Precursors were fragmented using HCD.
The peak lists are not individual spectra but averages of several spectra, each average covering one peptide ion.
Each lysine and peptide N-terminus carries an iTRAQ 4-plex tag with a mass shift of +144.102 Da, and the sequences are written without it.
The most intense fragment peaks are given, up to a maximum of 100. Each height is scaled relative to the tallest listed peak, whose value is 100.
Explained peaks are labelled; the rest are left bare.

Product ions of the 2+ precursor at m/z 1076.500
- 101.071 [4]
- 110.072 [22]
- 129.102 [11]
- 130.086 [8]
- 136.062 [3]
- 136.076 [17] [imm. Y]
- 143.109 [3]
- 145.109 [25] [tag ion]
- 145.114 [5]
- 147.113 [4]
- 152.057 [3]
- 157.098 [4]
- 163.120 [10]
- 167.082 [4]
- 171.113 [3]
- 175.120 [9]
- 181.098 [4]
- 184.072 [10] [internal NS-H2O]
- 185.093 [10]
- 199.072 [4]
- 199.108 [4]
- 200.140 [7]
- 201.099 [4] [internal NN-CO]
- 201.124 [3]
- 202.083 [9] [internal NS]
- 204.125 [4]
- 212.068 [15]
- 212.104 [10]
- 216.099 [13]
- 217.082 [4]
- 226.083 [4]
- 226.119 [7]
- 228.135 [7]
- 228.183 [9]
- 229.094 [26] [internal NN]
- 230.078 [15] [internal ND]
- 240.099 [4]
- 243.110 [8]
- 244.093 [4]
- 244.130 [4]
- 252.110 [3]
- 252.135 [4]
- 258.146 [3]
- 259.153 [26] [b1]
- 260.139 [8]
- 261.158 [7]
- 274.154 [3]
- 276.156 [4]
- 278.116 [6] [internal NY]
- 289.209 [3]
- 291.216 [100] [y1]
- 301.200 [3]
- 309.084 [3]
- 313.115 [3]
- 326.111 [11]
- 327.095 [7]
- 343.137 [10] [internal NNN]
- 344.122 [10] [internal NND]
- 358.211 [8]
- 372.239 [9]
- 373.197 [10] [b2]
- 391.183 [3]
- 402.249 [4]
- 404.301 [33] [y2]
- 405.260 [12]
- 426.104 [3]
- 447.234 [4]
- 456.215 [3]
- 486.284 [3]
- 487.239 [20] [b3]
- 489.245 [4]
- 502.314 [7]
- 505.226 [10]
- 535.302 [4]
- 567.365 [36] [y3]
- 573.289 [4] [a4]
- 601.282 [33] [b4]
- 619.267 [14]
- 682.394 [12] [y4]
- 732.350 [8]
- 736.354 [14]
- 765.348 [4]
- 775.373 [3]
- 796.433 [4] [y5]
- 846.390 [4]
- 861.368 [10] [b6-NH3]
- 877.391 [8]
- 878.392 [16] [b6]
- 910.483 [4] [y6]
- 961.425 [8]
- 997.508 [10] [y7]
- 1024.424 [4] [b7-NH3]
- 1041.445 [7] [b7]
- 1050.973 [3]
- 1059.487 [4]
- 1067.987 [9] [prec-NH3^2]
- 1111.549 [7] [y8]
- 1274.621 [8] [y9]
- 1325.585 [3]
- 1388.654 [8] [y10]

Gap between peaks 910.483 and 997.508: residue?
The gap comes to 87.025. The residue that fits is serine (S), residue mass 87.032.

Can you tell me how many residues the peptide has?
Peptide length = 15 residues.

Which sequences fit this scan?
NNNNYNYNSNNDYIK
How sure: firm

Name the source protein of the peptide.
Guanylate cyclase alpha (GCalpha, Q8IHY1), residues 893 to 907.

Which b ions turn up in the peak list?
b1, b2, b3, b4, b6 and b7.